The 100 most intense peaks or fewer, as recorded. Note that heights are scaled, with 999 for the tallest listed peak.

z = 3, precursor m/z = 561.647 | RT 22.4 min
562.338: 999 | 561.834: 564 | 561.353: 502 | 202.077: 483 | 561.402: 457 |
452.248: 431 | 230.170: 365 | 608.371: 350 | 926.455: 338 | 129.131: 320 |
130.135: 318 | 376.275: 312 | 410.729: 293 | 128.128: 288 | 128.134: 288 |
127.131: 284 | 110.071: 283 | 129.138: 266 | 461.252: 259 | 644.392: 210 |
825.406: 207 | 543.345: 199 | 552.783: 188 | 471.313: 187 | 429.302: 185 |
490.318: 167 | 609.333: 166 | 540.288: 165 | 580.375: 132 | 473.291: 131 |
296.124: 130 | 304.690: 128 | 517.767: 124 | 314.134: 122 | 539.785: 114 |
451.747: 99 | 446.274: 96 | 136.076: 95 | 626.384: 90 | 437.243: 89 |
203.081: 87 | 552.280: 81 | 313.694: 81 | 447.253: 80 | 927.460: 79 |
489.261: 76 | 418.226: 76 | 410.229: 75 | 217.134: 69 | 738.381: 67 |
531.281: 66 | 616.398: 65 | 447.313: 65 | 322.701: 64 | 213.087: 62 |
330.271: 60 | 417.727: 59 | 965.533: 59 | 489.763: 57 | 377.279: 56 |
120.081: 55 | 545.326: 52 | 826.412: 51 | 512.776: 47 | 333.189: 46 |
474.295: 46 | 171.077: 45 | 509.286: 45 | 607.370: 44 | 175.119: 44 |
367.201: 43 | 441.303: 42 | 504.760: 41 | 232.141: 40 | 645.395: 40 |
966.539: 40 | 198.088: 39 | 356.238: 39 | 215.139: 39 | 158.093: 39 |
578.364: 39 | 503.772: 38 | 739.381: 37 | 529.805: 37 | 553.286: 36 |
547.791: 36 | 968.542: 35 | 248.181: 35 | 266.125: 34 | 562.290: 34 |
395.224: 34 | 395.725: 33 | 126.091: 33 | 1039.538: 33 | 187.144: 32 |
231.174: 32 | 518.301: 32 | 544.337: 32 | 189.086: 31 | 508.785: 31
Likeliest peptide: K[TMT6plex]ANTLTSEYLTGR
Probability: 99%
Mods: a TMT 6/10/11-plex tag on K1
Calculated monoisotopic mass: 1681.9202 Da
Intensity explained: 35%
Bonds covered: 11 of 12
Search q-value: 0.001
Source protein: UvrABC system protein A (uvrA, A0A411DTQ2)
Residues whose order the peaks leave open: K1-A2
Peaks accounted for: 127.13 (reporter), 128.13 (reporter), 128.13 (reporter), 129.13 (reporter), 129.14 (reporter), 130.14 (reporter), 136.08 (Y immonium), 158.09 (y1-NH3), 175.12 (y1), 230.17 (cleaved tag), 231.17 (cleaved tag 13C), 232.14 (y2), 313.69 (b4-H2O(2+)), 322.70 (b4(2+)), 330.27 (a1), 333.19 (y3), 429.30 (b2), 446.27 (y4), 473.29 (b7(2+)), 543.35 (b3), 609.33 (y5), 616.40 (a4), 626.38 (b4-H2O), 644.39 (b4), 645.40 (b4 13C), 738.38 (y6), 739.38 (y6 13C), 825.41 (y7), 826.41 (y7 13C), 926.46 (y8), 927.46 (y8 13C), 1039.54 (y9)

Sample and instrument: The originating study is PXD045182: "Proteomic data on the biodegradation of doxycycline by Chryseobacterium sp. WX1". Sample organism: Chryseobacterium sp. P567. Conditions of this sample: strain: WX1; material: cells; time: 24 h; medium: doxycycline degradation medium. The protein sample was treated with trypsin for digestion. Fragmentation: HCD; instrument: Orbitrap Exploris 480.